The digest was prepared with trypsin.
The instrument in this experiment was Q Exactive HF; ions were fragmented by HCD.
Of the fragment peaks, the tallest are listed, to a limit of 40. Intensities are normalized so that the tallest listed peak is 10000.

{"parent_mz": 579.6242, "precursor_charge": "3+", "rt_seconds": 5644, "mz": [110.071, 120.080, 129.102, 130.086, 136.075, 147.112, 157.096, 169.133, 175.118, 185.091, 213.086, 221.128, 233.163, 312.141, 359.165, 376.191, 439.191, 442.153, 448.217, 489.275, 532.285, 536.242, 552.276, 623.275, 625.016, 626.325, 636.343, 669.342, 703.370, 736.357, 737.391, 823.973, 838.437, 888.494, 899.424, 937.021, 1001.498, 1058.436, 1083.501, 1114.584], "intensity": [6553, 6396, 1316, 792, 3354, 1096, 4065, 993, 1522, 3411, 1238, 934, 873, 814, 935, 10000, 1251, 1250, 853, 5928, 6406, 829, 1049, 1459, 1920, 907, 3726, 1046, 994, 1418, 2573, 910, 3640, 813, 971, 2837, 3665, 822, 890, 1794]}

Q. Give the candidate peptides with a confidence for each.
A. SPSDVHLYTTFIGGSR
Confidence: 0.99
Close rivals: n/a

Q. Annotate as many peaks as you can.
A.
mz,ion
175.118,y1
376.191,y4
489.275,y5
636.343,y6
737.391,y7
838.437,y8
1001.498,y9
1114.584,y10
626.325,y11²⁺
185.091,b2
623.275,b6
312.141,b6²⁺
736.357,b7
899.424,b8
359.165,y4-NH3
1083.501,b10-H2O
157.096,a2
439.191,internal SDVH
536.242,internal PSDVH
110.071,immonium H
120.080,immonium F
136.075,immonium Y

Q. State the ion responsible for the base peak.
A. At m/z 376.191 the ion is y4, which denotes the last 4 residues (GGSR), charge 1+.

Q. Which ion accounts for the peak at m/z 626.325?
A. The peak at m/z 626.325 is y11²⁺: the last 11 residues (HLYTTFIGGSR), charge 2+.

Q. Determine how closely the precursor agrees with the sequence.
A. Error -1.3 ppm vs. calculated m/z 579.6249.

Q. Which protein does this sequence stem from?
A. Protoporphyrinogen oxidase 2, chloroplastic/mitochondrial (PPOX2, Q8S9J1, Arabidopsis thaliana), residues 384 to 399; number of other genes with the same peptide: 3.